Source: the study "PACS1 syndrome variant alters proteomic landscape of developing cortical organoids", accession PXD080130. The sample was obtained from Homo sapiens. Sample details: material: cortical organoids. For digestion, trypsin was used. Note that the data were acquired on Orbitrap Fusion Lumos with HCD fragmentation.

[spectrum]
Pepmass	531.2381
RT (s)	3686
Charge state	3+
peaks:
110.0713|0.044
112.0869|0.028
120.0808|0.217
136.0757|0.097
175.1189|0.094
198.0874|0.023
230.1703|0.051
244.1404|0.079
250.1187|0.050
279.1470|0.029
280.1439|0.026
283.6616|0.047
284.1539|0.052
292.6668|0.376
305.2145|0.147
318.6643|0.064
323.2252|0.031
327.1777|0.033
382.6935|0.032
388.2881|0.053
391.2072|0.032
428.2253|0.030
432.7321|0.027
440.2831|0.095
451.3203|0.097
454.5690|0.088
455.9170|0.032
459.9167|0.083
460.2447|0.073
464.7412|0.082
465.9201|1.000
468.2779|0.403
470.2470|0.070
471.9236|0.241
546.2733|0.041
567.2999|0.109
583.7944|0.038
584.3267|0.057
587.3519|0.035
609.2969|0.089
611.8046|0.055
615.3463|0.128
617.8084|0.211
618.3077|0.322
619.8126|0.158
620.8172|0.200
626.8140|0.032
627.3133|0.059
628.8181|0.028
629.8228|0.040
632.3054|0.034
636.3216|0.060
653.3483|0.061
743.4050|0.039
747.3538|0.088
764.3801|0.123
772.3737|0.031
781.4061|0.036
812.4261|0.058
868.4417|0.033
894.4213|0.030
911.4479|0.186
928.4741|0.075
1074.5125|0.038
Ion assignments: 175.12 is y1 +R, 747.35 is b3 +[TMTpro]-NFT[Phospho], 894.42 is b4 +F, 112.09 is imm R-17, 120.08 is imm F, 305.21 is tag ion
Candidate peptides: {"[TMTpro]-NFT[Phospho]FAVS[Phospho]WR": "high"}
Theoretical neutral mass: 1590.6958 Da; Intensity explained: 9%; Bond coverage: 3 of 8; Source protein: NHL repeat-containing protein 3 (NHLRC3, Q5JS37); Location: 32-40; Protein's organism: Homo sapiens; Order not fixed by the main ion series: N1-T3, A5-W8